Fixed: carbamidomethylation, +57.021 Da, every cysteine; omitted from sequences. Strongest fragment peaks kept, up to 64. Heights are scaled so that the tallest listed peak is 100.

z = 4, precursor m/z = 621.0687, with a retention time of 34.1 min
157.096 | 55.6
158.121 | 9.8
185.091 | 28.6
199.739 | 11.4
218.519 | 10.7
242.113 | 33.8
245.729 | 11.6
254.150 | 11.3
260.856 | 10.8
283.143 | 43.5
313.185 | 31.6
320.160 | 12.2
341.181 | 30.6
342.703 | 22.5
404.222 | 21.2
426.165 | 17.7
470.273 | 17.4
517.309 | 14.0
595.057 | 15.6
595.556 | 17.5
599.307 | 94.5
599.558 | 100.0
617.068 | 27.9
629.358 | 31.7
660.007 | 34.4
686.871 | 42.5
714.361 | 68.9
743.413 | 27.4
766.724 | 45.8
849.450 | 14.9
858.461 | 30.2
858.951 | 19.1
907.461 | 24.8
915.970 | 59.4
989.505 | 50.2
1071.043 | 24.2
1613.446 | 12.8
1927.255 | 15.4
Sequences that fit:
- SPGVYFDETIDKSTEKTLHSVK 0.99
Mods: none
Theoretical neutral mass: 2480.2435 Da
Error: +0.9 ppm
Cleavages seen: 12 of 21
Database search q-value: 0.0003
From protein: DNA-directed RNA polymerase subunit beta (rpoB, P60281)
Protein positions: 173-194
Order taken from the database: E8-T9, K12-K16, T17-L18, H19-K22
Marked peaks: 470.273 is y4, 342.703 is y6 2+, 629.358 is y11 2+, 686.871 is y12 2+, 743.413 is y13 2+, 858.461 is y15 2+, 915.970 is y16 2+, 989.505 is y17 2+, 660.007 is y17 3+, 1071.043 is y18 2+, 714.361 is y18 3+, 599.307 is y21 4+, 185.091 is b2, 242.113 is b3, 341.181 is b4, 849.450 is y15-H2O 2+, 907.461 is y16-NH3 2+, 157.096 is a2, 313.185 is a4, 254.150 is internal PGV, 320.160 is internal GVY, 426.165 is internal YFD, 599.558 is y21 4+ isotope

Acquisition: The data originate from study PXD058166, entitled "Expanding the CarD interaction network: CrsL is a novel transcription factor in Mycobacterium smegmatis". The sample material stems from Mycolicibacterium smegmatis. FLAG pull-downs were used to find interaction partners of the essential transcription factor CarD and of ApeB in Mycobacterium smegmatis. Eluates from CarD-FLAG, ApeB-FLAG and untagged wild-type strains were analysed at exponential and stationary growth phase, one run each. Sample details: material: cells; genotype: ApeB-FLAG; treatment: anhydrotetracycline induction; dose: 10 ng/mL anhydrotetracycline; time: exponential phase (6 h); medium: Middlebrook 7H9 with 0.2% glycerol and 0.05% Tween 80; extract: anti-FLAG immunoprecipitation eluate. The protein sample was treated with trypsin for digestion. Instrument and fragmentation method: Orbitrap Fusion Lumos, HCD.